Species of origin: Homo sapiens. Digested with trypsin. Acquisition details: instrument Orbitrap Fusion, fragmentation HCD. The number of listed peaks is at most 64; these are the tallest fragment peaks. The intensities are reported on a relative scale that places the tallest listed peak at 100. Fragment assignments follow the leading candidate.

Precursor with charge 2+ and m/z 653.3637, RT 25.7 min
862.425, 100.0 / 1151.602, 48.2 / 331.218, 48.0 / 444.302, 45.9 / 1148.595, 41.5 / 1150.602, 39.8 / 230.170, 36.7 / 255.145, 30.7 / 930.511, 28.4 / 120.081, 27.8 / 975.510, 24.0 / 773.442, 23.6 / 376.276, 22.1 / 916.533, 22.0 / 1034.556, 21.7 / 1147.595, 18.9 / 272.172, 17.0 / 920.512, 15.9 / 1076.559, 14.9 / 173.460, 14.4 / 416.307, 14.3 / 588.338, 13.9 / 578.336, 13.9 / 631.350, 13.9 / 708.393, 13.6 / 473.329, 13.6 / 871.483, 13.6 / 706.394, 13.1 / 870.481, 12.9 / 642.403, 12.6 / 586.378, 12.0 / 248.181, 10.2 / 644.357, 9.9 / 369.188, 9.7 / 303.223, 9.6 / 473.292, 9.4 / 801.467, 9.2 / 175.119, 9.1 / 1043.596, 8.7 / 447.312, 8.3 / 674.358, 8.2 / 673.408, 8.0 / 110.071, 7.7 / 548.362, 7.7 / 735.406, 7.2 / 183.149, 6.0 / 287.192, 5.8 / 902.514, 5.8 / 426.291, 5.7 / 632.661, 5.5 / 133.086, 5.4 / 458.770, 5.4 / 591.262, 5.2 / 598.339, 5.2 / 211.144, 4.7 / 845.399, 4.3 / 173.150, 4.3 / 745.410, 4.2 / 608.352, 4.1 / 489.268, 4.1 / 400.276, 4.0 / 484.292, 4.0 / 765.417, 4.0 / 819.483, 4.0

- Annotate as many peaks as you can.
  [(175.119, "y1"), (272.172, "y2"), (862.425, "y7"), (975.510, "y8"), (331.218, "b1"), (444.302, "b2"), (642.403, "b4"), (773.442, "b5"), (920.512, "b6"), (1034.556, "b7"), (255.145, "y2-NH3"), (369.188, "y3-NH3"), (845.399, "y7-NH3"), (426.291, "b2-H2O"), (303.223, "a1"), (416.307, "a2"), (644.357, "precursor-H2O 2+"), (183.149, "internal IP-CO"), (211.144, "internal IP"), (591.262, "internal PTMFN"), (120.081, "F immonium"), (230.170, "tag ion")]

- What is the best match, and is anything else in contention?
  [TMT6plex]-TIPTMFNPR
Reliability: 0.99

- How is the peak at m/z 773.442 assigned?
  The ion at m/z 773.442 is b5, corresponding to the first 5 residues (TIPTM), charge 1+.

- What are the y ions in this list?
  y1, y2, y7 and y8.

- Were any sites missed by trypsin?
  There are none.

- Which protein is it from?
  Kelch-like protein 10 (KLHL10, Q6JEL2), residues 509 to 517.